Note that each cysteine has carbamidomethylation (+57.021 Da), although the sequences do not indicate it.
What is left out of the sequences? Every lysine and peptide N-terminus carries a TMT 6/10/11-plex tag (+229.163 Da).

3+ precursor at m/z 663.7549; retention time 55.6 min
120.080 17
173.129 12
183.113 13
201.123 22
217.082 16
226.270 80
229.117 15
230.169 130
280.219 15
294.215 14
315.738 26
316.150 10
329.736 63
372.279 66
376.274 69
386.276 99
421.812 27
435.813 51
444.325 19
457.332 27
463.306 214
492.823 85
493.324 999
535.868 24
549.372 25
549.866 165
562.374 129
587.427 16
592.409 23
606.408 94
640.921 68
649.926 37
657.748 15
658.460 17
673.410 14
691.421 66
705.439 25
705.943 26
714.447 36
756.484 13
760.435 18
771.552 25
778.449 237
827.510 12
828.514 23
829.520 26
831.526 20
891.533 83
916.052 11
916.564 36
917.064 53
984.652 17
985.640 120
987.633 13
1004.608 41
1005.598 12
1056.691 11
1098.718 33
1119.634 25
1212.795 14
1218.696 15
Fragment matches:
376.274 → y_1 +K
463.306 → y_2 +S
562.374 → y_3 +V
691.421 → y_4 +E
778.449 → y_5 +S
891.533 → y_6 +L
1004.608 → y_7 +I
1119.634 → y_8 +D
1218.696 → y_9 +V
587.427 → b_1 +K
294.215 → b_1++
658.460 → b_2 +A
329.736 → b_2++
771.552 → b_3 +L
386.276 → b_3++
435.813 → b_4++ +V
985.640 → b_5 +D
493.324 → b_5++
1098.718 → b_6 +I
549.866 → b_6++
606.408 → b_7++ +L
649.926 → b_8++ +S
714.447 → b_9++ +E
673.410 → y_4-H2O
760.435 → y_5-H2O
640.921 → b_8-H2O++
705.439 → b_9-H2O++
705.943 → b_9-NH3++
657.748 → precursor-H2O+++
173.129 → int. LS-CO
183.113 → int. LS-H2O
201.123 → int. LS
217.082 → int. SE
229.117 → int. DI
316.150 → int. SEV
230.169 → cleaved tag
Candidate: KALVDILSEVSK (near certain, 99%)
PTMs: only the fixed ones
Calculated monoisotopic mass: 1988.2490 Da
Matched intensity: 81%
Bonds covered: 11 of 11
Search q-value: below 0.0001
Order not fixed by the main ion series: none

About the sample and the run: Sample from Homo sapiens. Proteins were subjected to digestion with trypsin. Instrument: Orbitrap Fusion, HCD.